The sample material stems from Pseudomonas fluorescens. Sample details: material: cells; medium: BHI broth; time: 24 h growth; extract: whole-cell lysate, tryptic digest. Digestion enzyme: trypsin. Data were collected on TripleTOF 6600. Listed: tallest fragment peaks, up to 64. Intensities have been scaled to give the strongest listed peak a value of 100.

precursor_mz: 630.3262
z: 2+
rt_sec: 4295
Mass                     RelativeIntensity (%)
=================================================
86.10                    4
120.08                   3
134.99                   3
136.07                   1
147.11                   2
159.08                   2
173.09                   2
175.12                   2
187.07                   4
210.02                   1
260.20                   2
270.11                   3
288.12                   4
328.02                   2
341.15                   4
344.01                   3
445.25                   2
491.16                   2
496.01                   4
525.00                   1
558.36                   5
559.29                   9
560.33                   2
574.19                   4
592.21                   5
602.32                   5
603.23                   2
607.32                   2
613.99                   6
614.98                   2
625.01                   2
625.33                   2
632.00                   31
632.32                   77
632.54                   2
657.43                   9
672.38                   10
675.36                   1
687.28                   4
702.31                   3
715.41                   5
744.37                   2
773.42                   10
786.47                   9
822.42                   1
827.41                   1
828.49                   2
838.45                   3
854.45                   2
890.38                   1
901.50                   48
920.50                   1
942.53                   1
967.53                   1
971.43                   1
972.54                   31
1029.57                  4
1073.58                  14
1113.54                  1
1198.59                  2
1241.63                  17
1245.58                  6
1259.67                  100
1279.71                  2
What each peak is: {"147.11": "y1", "260.20": "y2", "558.36": "y5", "657.43": "y6", "786.47": "y7", "901.50": "y8", "972.54": "y9", "1073.58": "y10", "187.07": "b2", "288.12": "b3", "603.23": "b6", "1113.54": "b11", "270.11": "b3-H2O", "341.15": "b4-H2O", "159.08": "a2", "86.10": "L/I immonium"}
Proposed peptide: DATADEVNALLK
Confidence in the match: near certain
Other possibilities: nothing close
Modified residues: none
Molecular formula: C53H90N14O21
Calculated monoisotopic mass: 1258.6405 Da
Precursor error: -2.1 ppm
Intensity explained: 29%
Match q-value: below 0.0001
Species: Pseudomonas fluorescens
Neutral mass: 1258.638 Da
Order not shown by the fragments: D1-A2, N8-L10